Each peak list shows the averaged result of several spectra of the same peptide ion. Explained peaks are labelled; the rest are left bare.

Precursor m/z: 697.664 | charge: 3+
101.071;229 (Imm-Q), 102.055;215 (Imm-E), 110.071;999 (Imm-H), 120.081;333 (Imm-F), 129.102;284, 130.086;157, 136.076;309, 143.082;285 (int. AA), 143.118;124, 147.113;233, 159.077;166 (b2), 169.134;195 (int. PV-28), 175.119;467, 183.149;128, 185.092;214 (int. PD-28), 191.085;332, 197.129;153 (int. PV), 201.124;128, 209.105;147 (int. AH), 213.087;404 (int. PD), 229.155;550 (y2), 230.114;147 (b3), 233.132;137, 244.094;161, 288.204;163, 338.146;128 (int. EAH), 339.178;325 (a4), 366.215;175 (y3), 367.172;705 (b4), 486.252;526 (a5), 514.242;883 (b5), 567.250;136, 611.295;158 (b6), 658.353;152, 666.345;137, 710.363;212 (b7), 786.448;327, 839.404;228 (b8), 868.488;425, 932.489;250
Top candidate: SAAHFPVEPDSGTTQEAHPL
Confidence in the match: 90%
Other candidates: none found
Modifications: none
Chemical formula: C91H135N25O32
Calculated monoisotopic mass: 2089.9705 Da
Matched intensity: 65%
Cleavages seen: 9 of 19
Order taken from the database: S1-A2, P9-A17, P19-L20

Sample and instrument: Source species: Escherichia coli. Peptides were fragmented with HCD.